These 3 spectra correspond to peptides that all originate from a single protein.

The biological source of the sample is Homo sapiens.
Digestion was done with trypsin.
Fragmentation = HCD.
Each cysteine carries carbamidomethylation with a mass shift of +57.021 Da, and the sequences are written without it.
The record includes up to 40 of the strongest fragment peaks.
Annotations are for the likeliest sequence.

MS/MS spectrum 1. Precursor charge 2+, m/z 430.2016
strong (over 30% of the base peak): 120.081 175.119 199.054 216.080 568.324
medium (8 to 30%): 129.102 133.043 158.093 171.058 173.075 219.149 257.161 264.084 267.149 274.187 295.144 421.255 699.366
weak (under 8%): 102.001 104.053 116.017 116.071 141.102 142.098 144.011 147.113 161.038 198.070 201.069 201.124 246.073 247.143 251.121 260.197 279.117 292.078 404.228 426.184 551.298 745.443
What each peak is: 175.119: y1, 274.187: y2, 421.255: y3, 568.324: y4, 699.366: y5, 292.078: b2, 158.093: y1-NH3, 257.161: y2-NH3, 404.228: y3-NH3, 551.298: y4-NH3, 133.043: a1, 264.084: a2, 219.149: FV-CO internal, 247.143: FV internal, 251.121: MF-CO internal, 267.149: FF-CO internal, 279.117: MF internal, 295.144: FF internal, 426.184: MFF internal, 104.053: immonium M, 120.081: immonium F
Peptide call: CMFFVR
Probability correct: 99%

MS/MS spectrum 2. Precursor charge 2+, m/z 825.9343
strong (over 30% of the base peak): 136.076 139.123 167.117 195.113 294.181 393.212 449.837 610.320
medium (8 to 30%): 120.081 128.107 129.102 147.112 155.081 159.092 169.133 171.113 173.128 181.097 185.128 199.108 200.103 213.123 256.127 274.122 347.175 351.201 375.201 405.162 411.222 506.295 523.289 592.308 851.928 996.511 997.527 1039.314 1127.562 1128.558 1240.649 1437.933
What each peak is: 147.112: y1, 294.181: y2, 523.289: y4, 610.320: y5, 996.511: y8, 1127.562: y9, 1240.649: y10, 213.123: b2, 411.222: b4, 1128.558: b10, 129.102: y1-H2O, 592.308: y5-H2O, 195.113: b2-H2O, 393.212: b4-H2O, 506.295: b5-H2O, 128.107: a1, 185.128: a2, 155.081: GP internal, 171.113: PT-CO internal, 181.097: PT-H2O internal, 199.108: PT internal, 256.127: GPT internal, 274.122: CL internal, 405.162: LMC internal, 120.081: immonium F
Peptide call: [Acetyl]-LGPTLMCLLSTQFK
Probability correct: 99%

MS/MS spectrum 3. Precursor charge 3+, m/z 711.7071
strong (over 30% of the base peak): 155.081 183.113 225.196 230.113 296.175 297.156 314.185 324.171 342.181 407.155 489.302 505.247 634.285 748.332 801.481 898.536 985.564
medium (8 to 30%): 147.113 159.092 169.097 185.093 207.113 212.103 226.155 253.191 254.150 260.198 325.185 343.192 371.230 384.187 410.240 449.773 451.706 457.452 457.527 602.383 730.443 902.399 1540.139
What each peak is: 147.113: y1, 260.198: y2, 489.302: y4, 602.383: y5, 730.443: y6, 801.481: y7, 898.536: y8, 449.773: y8^2, 985.564: y9, 342.181: b2, 505.247: b3, 634.285: b4, 748.332: b5, 902.399: b7, 371.230: y3-NH3, 324.171: b2-H2O, 314.185: a2, 155.081: PG internal, 169.097: PA internal, 185.093: SP internal, 212.103: NP internal, 230.113: TQ internal, 254.150: PGV internal, 297.156: PAQ internal, 384.187: SPAQ internal, 407.155: YEN internal, 410.240: PAQL internal, 159.092: immonium W
Peptide call: [Acetyl]-LWYENPGVFSPAQLTQIK
Probability correct: 99%

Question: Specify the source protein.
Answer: Peroxidasin homolog (PXDN, Q92626).

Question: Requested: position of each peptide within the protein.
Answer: CMFFVR (875-880), LGPTLMCLLSTQFK (1228-1241), LWYENPGVFSPAQLTQIK (1249-1266).

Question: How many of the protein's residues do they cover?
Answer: Coverage: 38 of 1479 residues, 3%.